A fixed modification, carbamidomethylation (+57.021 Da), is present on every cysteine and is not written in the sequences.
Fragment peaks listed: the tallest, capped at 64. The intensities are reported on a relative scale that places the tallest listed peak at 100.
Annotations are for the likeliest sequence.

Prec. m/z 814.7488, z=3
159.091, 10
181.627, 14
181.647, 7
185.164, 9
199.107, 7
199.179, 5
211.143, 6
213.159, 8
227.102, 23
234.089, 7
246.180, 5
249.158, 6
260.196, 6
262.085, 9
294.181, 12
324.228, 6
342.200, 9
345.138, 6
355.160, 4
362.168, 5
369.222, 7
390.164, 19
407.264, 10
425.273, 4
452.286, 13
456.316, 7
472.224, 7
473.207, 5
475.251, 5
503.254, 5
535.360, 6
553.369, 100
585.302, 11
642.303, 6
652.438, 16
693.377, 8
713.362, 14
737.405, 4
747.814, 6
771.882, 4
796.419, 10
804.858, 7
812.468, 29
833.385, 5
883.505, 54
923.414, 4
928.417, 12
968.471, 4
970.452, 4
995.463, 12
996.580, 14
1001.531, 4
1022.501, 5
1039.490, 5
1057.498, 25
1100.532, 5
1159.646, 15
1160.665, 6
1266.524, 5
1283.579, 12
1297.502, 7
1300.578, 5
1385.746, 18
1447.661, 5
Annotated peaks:
260.20 y(2) +IK
456.32 y(4) +PV
553.37 y(5) +P
652.44 y(6) +V
812.47 y(7) +C
883.51 y(8) +A
996.58 y(9) +I
1159.65 y(10) +Y
1385.75 y(12) +PE
693.38 y(12)^2+
262.09 b(2) +CT
472.22 b(4) +PL
585.30 b(5) +L
713.36 b(6) +Q
1057.50 b(9) +SEQ
1283.58 b(11) +PE
1039.49 b(9)-18
234.09 a(2)
185.16 VI-28 internal
199.11 TP internal
211.14 PL internal
213.16 VI internal
227.10 PE internal
294.18 VPP internal
324.23 PLL internal
345.14 QSE internal
355.16 EQP internal
390.16 PEY internal
407.26 PPVI internal
425.27 TPLL internal
452.29 PLLQ internal
Call: CTPLLQSEQPEYIACVPPVIK (99%)
Modifications: only the fixed ones
Theoretical neutral mass: 2441.2335 Da
Precursor mass error: -3.6 ppm
Intensity explained: 70%
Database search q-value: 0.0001
From protein: Zinc-regulated transporter 3 (ZRT3, P34240)
Protein positions: 198-218
Protein's organism: Saccharomyces cerevisiae
Neutral mass: 2441.225 Da
Residues the ladder does not order: C1-T2, P3-L4, S7-Q9, P10-E11, P18-V19, I20-K21

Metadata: Derived from Saccharomyces cerevisiae. Vacuole isolation from stationary-phase cells; digestion with the Preomics iST kit; label-free DDA on an Orbitrap Eclipse with FAIMS (-45/-65 V); Proteome Discoverer search against UniProt yeast, 1% FDR. Recorded for this sample: strain: BY4741; material: isolated vacuoles; genotype: vps35 deletion; time: stationary phase. Digestion: trypsin. Spectra were acquired by HCD fragmentation; the instrument was Orbitrap Eclipse.